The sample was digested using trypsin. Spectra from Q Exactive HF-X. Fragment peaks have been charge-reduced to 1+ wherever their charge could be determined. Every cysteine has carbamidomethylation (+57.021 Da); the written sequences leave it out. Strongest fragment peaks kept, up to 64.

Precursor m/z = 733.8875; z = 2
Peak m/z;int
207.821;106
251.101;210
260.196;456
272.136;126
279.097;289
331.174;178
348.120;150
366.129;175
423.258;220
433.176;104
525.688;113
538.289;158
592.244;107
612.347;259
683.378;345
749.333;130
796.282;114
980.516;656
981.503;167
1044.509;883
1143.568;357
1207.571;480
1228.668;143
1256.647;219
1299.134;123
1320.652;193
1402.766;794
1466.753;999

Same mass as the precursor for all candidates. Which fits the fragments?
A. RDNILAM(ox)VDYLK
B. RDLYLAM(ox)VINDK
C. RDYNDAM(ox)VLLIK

Best fit: A
Matching b and y ions: 9 for A, 2 for B and 4 for C.

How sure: 99%
Matched peaks: 260.196 [y2], 272.136 [b2], 423.258 [y3], 433.176 [int AM(ox)VD], 538.289 [y4], 612.347 [b5], 683.378 [b6], 980.516 [b9-CH4SO], 1044.509 [b9], 1143.568 [b10-CH4SO], 1207.571 [b10], 1320.652 [b11], 1466.753 [parent]